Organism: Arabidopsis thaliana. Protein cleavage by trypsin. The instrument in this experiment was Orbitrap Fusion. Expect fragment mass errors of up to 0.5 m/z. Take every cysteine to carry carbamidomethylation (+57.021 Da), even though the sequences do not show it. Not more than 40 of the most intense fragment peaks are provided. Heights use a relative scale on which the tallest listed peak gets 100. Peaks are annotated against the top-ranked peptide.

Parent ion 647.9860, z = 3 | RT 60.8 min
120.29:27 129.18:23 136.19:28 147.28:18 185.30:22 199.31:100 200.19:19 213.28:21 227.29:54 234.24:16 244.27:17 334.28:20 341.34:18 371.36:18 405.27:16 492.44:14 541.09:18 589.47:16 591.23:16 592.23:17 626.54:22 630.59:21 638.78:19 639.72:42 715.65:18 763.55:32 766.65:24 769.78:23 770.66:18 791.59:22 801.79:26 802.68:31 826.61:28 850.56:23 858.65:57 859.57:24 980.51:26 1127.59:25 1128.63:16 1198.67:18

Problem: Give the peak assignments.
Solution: 147.28: y1 +K, 234.24: y2 +S, 371.36: y3 +H, 980.51: y8, 1127.59: y9 +F, 1198.67: y10 +A, 766.65: y13²⁺ +M(+15.99)DA, 801.79: y14²⁺ +A, 858.65: y15²⁺ +I, 227.29: b2 +LI, 129.18: y1-H2O, 626.54: y11-H2O²⁺, 639.72: b12-H2O²⁺, 199.31: a2, 120.29: imm F, 136.19: imm Y, 1128.63: y9+i

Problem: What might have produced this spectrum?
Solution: LIIAM(+15.99)DAAFGM(+15.99)EYLHSK
Confidence in the match: fairly confident
Close rivals: n/a

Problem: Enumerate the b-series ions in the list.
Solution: b2.

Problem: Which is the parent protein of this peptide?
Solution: RAF-like serine/threonine-protein kinase 20 (RAF20, Q9SAJ2), residues 1071 to 1087; it is shared, with other genes numbering 11.

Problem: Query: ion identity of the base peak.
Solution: The peak at m/z 199.31 is the ion a2, which here means the first 2 residues (LI), charge 1+, minus CO.